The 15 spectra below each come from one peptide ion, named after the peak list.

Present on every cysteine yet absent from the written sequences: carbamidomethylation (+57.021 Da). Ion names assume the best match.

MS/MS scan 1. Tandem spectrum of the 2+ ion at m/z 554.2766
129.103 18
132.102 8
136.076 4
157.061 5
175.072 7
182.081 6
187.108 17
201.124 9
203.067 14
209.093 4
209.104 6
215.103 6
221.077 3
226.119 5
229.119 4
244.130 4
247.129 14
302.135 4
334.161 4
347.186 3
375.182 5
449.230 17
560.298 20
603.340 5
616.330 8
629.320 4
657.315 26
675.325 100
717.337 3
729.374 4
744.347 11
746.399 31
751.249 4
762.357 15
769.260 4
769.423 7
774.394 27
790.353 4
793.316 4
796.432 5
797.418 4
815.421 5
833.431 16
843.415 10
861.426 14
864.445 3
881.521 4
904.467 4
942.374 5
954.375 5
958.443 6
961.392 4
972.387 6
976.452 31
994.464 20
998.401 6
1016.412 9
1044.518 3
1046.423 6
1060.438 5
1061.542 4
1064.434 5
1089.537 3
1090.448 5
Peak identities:
132.102 → y1+
247.129 → y2+
334.161 → y3+
375.182 → b3+
560.298 → b5+
675.325 → b6+
774.394 → b7+
861.426 → b8+
976.452 → b9+
229.119 → y2-H2O+
657.315 → b6-H2O+
843.415 → b8-H2O+
958.443 → b9-H2O+
347.186 → a3+
746.399 → a7+
833.431 → a8+
175.072 → internal-SD-CO
187.108 → internal-VS
203.067 → internal-SD
215.103 → internal-DV
244.130 → internal-KD
302.135 → internal-DVS
Interpretation: RSMGKDVSDL
Assignment confidence: very strong
Next best: n/a

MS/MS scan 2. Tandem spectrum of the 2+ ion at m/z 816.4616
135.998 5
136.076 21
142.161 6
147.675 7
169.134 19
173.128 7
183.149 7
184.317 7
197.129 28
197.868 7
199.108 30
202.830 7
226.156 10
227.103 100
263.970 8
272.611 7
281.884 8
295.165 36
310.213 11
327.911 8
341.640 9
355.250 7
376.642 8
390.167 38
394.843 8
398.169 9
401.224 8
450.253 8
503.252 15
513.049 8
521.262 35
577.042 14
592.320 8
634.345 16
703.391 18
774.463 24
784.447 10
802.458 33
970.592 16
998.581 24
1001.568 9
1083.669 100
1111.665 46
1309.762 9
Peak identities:
295.165 → y2+
521.262 → y4+
634.345 → y5+
703.391 → b6+
802.458 → b7+
998.581 → b9+
1111.665 → b10+
503.252 → y4-H2O+
784.447 → b7-H2O+
774.463 → a7+
1083.669 → a10+
310.213 → internal-PVL
390.167 → internal-PEY
136.076 → immonium Y
Interpretation: SARYPKVPVLPEYL
Assignment confidence: strong
Next best: n/a

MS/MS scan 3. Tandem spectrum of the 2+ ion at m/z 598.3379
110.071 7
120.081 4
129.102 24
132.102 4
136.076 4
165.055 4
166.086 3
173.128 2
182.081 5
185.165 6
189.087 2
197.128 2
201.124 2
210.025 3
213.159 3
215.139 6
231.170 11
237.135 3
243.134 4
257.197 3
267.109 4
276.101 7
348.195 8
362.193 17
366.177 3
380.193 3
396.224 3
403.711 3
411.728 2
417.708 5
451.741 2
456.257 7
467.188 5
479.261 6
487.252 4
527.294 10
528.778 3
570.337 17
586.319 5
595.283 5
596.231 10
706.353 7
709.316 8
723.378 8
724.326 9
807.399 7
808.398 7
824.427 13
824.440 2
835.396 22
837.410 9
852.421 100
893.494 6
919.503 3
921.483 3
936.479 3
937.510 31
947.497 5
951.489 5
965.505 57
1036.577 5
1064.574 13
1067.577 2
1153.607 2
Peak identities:
132.102 → y1+
231.170 → y2+
1067.577 → y9+
257.197 → b2+
487.252 → b4+
586.319 → b5+
723.378 → b6+
362.193 → b6++
852.421 → b7+
965.505 → b8+
1064.574 → b9+
213.159 → y2-H2O+
706.353 → b6-NH3+
835.396 → b7-NH3+
417.708 → b7-H2O++
947.497 → b8-H2O+
824.427 → a7+
937.510 → a8+
1036.577 → a9+
215.139 → internal-EI-CO
237.135 → internal-VH
243.134 → internal-EI
267.109 → internal-HE
366.177 → internal-VHE
380.193 → internal-HEI
467.188 → internal-DDVH
479.261 → internal-VHEI
110.071 → immonium H
Interpretation: KKDDVHEIVL
Assignment confidence: very strong
Next best: n/a

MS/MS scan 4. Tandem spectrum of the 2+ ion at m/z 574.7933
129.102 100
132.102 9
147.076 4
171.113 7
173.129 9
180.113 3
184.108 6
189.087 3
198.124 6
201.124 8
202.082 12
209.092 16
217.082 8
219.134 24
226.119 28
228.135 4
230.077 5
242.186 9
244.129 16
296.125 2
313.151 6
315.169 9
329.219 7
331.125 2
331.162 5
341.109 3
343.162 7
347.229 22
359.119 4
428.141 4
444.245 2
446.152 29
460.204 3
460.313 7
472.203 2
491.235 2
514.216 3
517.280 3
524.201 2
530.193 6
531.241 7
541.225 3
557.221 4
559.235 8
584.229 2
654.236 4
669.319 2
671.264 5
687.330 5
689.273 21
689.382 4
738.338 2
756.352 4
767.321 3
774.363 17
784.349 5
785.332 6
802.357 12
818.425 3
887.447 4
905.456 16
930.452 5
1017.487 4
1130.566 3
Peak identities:
132.102 → y1+
219.134 → y2+
347.229 → y3+
460.313 → y4+
689.382 → y6+
818.425 → y7+
905.456 → y8+
517.280 → y9++
244.129 → b2+
331.162 → b3+
460.204 → b4+
689.273 → b6+
802.357 → b7+
930.452 → b8+
1017.487 → b9+
201.124 → y2-H2O+
329.219 → y3-H2O+
887.447 → y8-H2O+
226.119 → b2-H2O+
313.151 → b3-H2O+
557.221 → b5-NH3+
671.264 → b6-H2O+
784.349 → b7-H2O+
785.332 → b7-NH3+
774.363 → a7+
189.087 → internal-SE-CO
202.082 → internal-ND-CO
217.082 → internal-SE
230.077 → internal-ND
242.186 → internal-IK
331.125 → internal-SEN
341.109 → internal-END-H2O
343.162 → internal-NDI
359.119 → internal-END
444.245 → internal-DIKS
446.152 → internal-SEND
472.203 → internal-ENDI
Interpretation: DKSENDIKSL
Assignment confidence: very strong
Next best: n/a

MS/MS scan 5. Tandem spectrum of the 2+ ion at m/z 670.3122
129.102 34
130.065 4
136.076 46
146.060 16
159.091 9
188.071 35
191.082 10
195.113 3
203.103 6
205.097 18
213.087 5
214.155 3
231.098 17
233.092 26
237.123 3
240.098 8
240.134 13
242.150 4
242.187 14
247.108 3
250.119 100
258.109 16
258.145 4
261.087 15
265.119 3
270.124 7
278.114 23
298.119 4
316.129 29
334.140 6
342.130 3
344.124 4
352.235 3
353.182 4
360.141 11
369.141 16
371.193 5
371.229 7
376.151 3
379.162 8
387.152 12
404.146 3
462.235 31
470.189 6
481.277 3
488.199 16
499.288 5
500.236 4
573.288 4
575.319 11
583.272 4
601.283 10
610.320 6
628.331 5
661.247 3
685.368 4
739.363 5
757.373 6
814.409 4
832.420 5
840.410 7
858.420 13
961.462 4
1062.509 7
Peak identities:
205.097 → y1+
334.140 → y2+
462.235 → y3+
575.319 → y4+
832.420 → y6+
961.462 → y7+
1062.509 → y8+
278.114 → b2+
379.162 → b3+
316.129 → y2-H2O+
685.368 → y5-H2O+
814.409 → y6-H2O+
261.087 → b2-NH3+
250.119 → a2+
203.103 → internal-TE-CO
213.087 → internal-TE-H2O
214.155 → internal-QL-CO
231.098 → internal-TE
237.123 → internal-YT-CO
240.098 → internal-EQ-H2O
240.134 → internal-KE-H2O
242.150 → internal-QL
242.187 → internal-LK
247.108 → internal-YT-H2O
258.109 → internal-EQ
258.145 → internal-KE
265.119 → internal-YT
342.130 → internal-TEE-H2O
353.182 → internal-EQL-H2O
360.141 → internal-TEE
369.141 → internal-EEQ-H2O
371.193 → internal-EQL
371.229 → internal-LKE
387.152 → internal-EEQ
488.199 → internal-TEEQ
499.288 → internal-EQLK
500.236 → internal-EEQL
136.076 → immonium Y
159.091 → immonium W
Interpretation: NYTEEQLKEW
Assignment confidence: very strong
Next best: n/a

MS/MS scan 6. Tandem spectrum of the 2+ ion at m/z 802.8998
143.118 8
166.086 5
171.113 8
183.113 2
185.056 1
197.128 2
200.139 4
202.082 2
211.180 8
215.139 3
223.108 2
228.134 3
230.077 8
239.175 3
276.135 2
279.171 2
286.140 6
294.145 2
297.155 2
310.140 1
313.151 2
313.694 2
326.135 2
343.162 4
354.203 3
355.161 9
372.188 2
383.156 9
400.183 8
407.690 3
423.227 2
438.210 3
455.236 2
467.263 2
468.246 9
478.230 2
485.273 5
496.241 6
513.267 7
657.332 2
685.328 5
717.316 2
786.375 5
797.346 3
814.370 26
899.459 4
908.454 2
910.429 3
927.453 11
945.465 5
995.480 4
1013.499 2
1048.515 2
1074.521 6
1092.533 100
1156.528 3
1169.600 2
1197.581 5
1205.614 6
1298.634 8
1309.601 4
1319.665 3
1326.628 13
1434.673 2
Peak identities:
166.086 → y1+
279.171 → y2+
908.454 → y7+
995.480 → y8+
1092.533 → y9+
1205.614 → y10+
1319.665 → y11+
171.113 → b2+
286.140 → b3+
400.183 → b4+
513.267 → b5+
1197.581 → b11+
1326.628 → b12+
1074.521 → y9-H2O+
383.156 → b4-NH3+
496.241 → b5-NH3+
1309.601 → b12-NH3+
143.118 → a2+
372.188 → a4+
485.273 → a5+
1298.634 → a12+
200.139 → internal-NL-CO
202.082 → internal-SN
228.134 → internal-NL
230.077 → internal-DN
343.162 → internal-LDN
455.236 → internal-PSNR
685.328 → internal-PSNRTE
Interpretation: GLDNLPSNRTEEIF
Assignment confidence: very strong
Next best: n/a

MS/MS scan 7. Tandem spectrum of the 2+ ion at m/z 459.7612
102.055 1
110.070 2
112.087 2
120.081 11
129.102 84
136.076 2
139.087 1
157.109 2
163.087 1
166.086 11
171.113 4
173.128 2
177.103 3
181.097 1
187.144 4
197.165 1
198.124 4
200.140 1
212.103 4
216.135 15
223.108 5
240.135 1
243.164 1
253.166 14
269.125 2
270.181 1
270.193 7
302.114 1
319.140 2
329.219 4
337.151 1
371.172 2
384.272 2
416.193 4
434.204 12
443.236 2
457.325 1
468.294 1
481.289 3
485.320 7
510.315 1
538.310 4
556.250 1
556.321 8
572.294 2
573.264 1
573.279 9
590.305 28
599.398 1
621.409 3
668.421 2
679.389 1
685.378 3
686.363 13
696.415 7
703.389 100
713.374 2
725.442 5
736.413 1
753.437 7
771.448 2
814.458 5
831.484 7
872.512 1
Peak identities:
166.086 → y1+
223.108 → y2+
337.151 → y3+
434.204 → y4+
590.305 → y5+
703.389 → y6+
831.484 → y7+
216.135 → b2+
329.219 → b3+
485.320 → b4+
243.164 → b4++
696.415 → b6+
753.437 → b7+
319.140 → y3-H2O+
416.193 → y4-H2O+
573.279 → y5-NH3+
686.363 → y6-NH3+
814.458 → y7-NH3+
198.124 → b2-H2O+
468.294 → b4-NH3+
679.389 → b6-NH3+
736.413 → b7-NH3+
457.325 → a4+
668.421 → a6+
725.442 → a7+
212.103 → internal-PN
269.125 → internal-PNG
270.193 → internal-IR
481.289 → internal-IRPN
112.087 → immonium R-NH3
120.081 → immonium F
Interpretation: SKIRPNGF
Assignment confidence: very strong
Next best: n/a

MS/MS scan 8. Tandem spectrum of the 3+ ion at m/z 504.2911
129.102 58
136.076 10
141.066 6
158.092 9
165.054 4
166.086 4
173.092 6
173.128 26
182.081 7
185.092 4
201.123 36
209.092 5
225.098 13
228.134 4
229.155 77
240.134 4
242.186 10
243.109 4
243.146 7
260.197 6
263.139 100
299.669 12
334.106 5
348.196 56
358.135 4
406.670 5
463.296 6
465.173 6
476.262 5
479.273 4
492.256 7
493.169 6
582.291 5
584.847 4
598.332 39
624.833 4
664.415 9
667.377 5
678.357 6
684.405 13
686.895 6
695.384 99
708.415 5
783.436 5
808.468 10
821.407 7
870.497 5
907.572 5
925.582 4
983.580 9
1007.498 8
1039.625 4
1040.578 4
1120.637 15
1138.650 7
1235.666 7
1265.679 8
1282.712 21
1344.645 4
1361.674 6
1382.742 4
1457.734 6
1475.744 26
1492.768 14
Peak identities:
229.155 → y2+
243.146 → b2+
684.405 → b6+
925.582 → b8+
463.296 → b8++
1039.625 → b9+
1282.712 → b11+
667.377 → b6-NH3+
907.572 → b8-H2O+
1265.679 → b11-NH3+
Interpretation: KNKEAIKINQDPL
Assignment confidence: very strong
Next best: n/a

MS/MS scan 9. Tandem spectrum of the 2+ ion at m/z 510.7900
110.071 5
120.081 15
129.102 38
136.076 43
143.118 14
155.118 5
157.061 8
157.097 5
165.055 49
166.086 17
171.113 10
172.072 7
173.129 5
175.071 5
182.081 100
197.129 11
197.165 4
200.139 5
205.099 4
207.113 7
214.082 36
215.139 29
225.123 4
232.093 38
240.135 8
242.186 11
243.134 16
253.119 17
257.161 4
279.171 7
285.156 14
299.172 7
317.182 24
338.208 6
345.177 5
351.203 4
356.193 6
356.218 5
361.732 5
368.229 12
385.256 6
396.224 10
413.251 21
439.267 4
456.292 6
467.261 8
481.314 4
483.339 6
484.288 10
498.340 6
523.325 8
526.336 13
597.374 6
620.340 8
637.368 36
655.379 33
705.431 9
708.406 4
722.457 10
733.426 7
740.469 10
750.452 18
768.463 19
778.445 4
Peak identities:
182.081 → y1+
253.119 → y2+
778.445 → y7+
243.134 → b2+
356.218 → b3+
655.379 → b6+
768.463 → b7+
225.123 → b2-H2O+
338.208 → b3-H2O+
523.325 → b5-H2O+
637.368 → b6-H2O+
750.452 → b7-H2O+
215.139 → a2+
740.469 → a7+
285.156 → internal-GNI
299.172 → internal-NIA
356.193 → internal-GNIA
413.251 → internal-LKGN
136.076 → immonium Y
Interpretation: ELLKGNIAY
Assignment confidence: very strong
Next best: n/a

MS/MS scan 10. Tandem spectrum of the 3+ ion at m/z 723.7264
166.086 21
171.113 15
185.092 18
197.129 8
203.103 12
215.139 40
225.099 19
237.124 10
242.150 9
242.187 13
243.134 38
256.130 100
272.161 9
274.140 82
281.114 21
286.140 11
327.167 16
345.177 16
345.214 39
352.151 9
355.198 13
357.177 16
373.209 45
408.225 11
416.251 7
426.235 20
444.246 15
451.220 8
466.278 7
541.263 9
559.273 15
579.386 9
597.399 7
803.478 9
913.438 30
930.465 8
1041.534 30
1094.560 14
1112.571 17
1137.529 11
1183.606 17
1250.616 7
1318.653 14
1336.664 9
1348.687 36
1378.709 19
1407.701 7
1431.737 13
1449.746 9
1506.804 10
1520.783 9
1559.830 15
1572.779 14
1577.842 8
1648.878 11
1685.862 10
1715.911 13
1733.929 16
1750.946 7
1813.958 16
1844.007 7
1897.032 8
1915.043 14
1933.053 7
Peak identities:
166.086 → y1+
237.124 → y2+
1348.687 → y12+
1572.779 → y14+
1685.862 → y15+
1813.958 → y16+
243.134 → b2+
597.399 → b5+
1733.929 → b15+
1933.053 → b17+
579.386 → b5-H2O+
803.478 → b7-H2O+
1715.911 → b15-H2O+
1844.007 → b16-H2O+
1915.043 → b17-H2O+
215.139 → a2+
444.246 → internal-SLDK
466.278 → internal-KISH
Interpretation: ELIKISHPSQRESLDKAAF
Assignment confidence: strong
Next best: n/a

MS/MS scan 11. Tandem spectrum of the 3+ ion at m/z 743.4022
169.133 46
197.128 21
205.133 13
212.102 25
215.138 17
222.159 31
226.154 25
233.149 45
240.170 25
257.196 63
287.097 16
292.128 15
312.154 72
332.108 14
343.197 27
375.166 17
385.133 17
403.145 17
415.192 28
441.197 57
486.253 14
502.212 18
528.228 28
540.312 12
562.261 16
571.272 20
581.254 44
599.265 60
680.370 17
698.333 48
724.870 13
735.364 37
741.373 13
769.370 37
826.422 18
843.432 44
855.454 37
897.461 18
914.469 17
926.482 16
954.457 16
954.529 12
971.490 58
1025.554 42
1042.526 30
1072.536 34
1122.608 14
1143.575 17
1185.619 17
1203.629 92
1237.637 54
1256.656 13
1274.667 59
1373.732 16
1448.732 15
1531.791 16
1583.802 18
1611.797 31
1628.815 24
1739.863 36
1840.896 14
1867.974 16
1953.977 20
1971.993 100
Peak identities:
233.149 → y2+
735.364 → y6+
1203.629 → y10+
1274.667 → y11+
1373.732 → y12+
1531.791 → y14+
1971.993 → y18+
257.196 → b2+
855.454 → b8+
954.529 → b9+
1025.554 → b10+
1122.608 → b11+
1867.974 → b17+
215.138 → y2-H2O+
343.197 → y3-H2O+
1185.619 → y10-H2O+
1256.656 → y11-H2O+
1953.977 → y18-H2O+
240.170 → b2-NH3+
312.154 → internal-PVD
332.108 → internal-DES
375.166 → internal-PNY
403.145 → internal-DESA
441.197 → internal-PVDE
528.228 → internal-PVDES
599.265 → internal-PVDESA
680.370 → internal-PKKDPN
Interpretation: KKPVDESAVAPKKDPNYQTL
Assignment confidence: strong
Next best: n/a

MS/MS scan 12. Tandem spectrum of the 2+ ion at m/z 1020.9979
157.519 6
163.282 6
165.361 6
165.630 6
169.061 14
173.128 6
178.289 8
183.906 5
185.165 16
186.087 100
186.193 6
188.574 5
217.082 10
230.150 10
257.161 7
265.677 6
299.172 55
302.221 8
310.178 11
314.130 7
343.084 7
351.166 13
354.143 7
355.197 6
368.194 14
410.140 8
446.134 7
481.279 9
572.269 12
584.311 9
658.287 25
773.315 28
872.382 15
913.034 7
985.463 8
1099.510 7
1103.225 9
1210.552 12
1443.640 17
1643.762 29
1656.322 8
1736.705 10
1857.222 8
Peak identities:
310.178 → y2+
658.287 → y5+
773.315 → y6+
872.382 → y7+
985.463 → y8+
1099.510 → y9+
1443.640 → y12+
1643.762 → y14+
186.087 → b2+
299.172 → b3+
1210.552 → y10-NH3+
169.061 → b2-NH3+
217.082 → internal-SE
230.150 → internal-TK
Interpretation: GQLVSLSEQNLVDCSTKY
Assignment confidence: very strong
Next best: n/a

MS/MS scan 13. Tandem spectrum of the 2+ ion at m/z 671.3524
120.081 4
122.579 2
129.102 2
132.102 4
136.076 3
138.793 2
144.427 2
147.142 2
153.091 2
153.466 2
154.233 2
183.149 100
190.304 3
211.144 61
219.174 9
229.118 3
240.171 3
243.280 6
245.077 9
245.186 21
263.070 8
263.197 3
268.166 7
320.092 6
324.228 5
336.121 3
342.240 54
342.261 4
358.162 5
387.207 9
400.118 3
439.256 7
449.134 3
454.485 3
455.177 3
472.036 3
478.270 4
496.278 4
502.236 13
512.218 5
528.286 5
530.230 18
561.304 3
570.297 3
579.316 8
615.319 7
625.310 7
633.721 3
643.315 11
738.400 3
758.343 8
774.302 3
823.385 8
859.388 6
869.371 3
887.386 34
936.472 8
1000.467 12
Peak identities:
132.102 → y1+
245.186 → y2+
342.240 → y3+
263.070 → b2+
320.092 → b3+
530.230 → b5+
643.315 → b6+
758.343 → b7+
887.386 → b8+
1000.467 → b9+
324.228 → y3-H2O+
512.218 → b5-H2O+
579.316 → b6-CH4SO+
823.385 → b8-CH4SO+
869.371 → b8-H2O+
936.472 → b9-CH4SO+
502.236 → a5+
615.319 → a6+
859.388 → a8+
268.166 → internal-GPI
358.162 → internal-IDE
439.256 → internal-PIID
Interpretation: DM[Oxidation]GPIIDEIPIL
Assignment confidence: very strong
Next best: n/a

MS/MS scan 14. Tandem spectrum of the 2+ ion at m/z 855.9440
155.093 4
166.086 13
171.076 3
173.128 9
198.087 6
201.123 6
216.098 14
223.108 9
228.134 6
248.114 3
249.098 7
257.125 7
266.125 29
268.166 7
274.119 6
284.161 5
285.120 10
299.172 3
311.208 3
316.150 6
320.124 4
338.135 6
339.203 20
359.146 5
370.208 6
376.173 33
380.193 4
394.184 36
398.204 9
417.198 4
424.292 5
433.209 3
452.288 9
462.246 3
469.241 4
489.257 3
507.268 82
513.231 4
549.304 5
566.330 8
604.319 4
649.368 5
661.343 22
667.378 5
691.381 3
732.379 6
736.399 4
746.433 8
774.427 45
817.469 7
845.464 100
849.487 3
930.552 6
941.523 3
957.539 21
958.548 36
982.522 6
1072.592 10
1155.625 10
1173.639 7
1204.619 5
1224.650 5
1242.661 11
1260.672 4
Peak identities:
166.086 → y1+
223.108 → y2+
338.135 → y3+
1204.619 → y12+
266.125 → b2+
394.184 → b3+
507.268 → b4+
604.319 → b5+
661.343 → b6+
774.427 → b7+
845.464 → b8+
958.548 → b9+
1072.592 → b10+
1173.639 → b11+
1260.672 → b12+
320.124 → y3-H2O+
433.209 → y4-H2O+
248.114 → b2-H2O+
249.098 → b2-NH3+
376.173 → b3-H2O+
489.257 → b4-H2O+
941.523 → b9-NH3+
1155.625 → b11-H2O+
1242.661 → b12-H2O+
746.433 → a7+
817.469 → a8+
930.552 → a9+
173.128 → internal-SI-CO
198.087 → internal-NT-H2O
201.123 → internal-SI
216.098 → internal-NT
228.134 → internal-IN
257.125 → internal-QQ
268.166 → internal-IPG
299.172 → internal-AIN
316.150 → internal-SID
339.203 → internal-QIP
370.208 → internal-QQI
417.198 → internal-TSID
452.288 → internal-PGLAI
566.330 → internal-PGLAIN
Interpretation: HQQIPGLAINTSIDGF
Assignment confidence: very strong
Next best: n/a

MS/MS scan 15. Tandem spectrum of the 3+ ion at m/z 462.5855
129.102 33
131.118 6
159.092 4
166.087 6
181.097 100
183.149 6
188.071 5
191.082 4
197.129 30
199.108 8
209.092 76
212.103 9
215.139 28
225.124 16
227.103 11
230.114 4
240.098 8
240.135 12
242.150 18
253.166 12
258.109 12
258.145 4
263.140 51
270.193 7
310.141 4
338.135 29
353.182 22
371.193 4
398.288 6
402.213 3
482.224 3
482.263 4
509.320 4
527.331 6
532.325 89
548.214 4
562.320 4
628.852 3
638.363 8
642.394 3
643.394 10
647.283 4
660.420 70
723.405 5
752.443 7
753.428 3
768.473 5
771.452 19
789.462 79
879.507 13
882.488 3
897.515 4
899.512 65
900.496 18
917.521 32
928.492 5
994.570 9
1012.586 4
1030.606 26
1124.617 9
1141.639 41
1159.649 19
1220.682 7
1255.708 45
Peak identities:
166.087 → y1+
263.140 → y2+
532.325 → y4+
660.420 → y5+
789.462 → y6+
917.521 → y7+
1030.606 → y8+
1159.649 → y9+
628.852 → y10++
227.103 → b2+
402.213 → y3-NH3+
643.394 → y5-NH3+
771.452 → y6-H2O+
899.512 → y7-H2O+
900.496 → y7-NH3+
1012.586 → y8-H2O+
1141.639 → y9-H2O+
209.092 → b2-H2O+
338.135 → b3-H2O+
199.108 → a2+
230.114 → internal-QE-CO
240.098 → internal-QE-H2O
240.135 → internal-EK-H2O
242.150 → internal-LQ
258.109 → internal-QE
258.145 → internal-EK
270.193 → internal-LR
353.182 → internal-ELQ-H2O
371.193 → internal-ELQ
398.288 → internal-KLR
527.331 → internal-EKLR
Interpretation: EPELQEKLRPF
Assignment confidence: very strong
Next best: n/a

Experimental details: Species sampled: Caenorhabditis elegans. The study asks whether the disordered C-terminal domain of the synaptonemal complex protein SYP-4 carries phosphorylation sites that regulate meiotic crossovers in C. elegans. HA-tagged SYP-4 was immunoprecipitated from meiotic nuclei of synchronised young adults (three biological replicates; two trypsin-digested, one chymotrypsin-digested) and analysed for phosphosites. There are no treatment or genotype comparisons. Digested with chymotrypsin.